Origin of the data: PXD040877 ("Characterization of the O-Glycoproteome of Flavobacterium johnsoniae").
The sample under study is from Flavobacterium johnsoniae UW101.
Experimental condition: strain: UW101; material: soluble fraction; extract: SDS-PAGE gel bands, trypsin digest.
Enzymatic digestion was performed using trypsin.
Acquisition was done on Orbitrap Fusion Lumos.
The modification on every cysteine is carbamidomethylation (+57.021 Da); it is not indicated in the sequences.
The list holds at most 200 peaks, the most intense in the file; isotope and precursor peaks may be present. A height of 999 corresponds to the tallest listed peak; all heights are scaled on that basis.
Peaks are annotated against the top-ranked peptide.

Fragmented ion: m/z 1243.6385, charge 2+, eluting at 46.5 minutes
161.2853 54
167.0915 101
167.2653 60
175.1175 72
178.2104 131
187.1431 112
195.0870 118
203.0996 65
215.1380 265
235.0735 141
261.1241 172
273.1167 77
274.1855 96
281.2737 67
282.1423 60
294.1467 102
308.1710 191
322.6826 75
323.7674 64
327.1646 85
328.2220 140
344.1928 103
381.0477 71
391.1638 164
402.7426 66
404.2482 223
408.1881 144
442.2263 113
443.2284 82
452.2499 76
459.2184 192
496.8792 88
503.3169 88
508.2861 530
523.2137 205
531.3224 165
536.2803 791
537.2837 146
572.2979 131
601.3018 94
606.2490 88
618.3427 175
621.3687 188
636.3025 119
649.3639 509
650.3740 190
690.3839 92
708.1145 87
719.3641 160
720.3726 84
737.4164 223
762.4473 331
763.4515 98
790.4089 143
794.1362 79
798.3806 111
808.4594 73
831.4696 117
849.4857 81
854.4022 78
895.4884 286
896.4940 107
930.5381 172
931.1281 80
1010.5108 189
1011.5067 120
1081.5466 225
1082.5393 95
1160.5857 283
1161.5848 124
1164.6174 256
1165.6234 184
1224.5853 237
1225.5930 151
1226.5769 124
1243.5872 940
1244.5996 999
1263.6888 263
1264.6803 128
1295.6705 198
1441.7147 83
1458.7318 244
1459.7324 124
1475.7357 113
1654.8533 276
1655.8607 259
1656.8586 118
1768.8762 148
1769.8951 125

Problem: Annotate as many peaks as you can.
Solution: 895.4884 y9, 1654.8533 y16, 215.1380 b2, 1655.8607 y16 13C, 1458.7318 y14, 1081.5466 y11, 737.4164 y7, 404.2482 y4, 1295.6705 y13, 1010.5108 y10, 391.1638 internal M(ox)SGV, 328.2220 b3, 1459.7324 y14 13C, 1011.5067 y10 13C, 1656.8586 y16 13C2, 187.1431 a2, 896.4940 y9 13C, 601.3018 b6-18, 503.3169 y5, 1441.7147 y14-17, 808.4594 y8

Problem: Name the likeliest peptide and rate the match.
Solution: TLIM(ox)SGVNPVYTLADSASFVSGLK
Probability correct: 99%

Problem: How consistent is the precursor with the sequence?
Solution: The error is -6.0 ppm, given a calculated m/z of 1243.6460.

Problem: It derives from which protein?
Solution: 4Fe-4S ferredoxin, iron-sulfur binding domain protein (Fjoh_1635, A5FJF2), residues 403 to 426.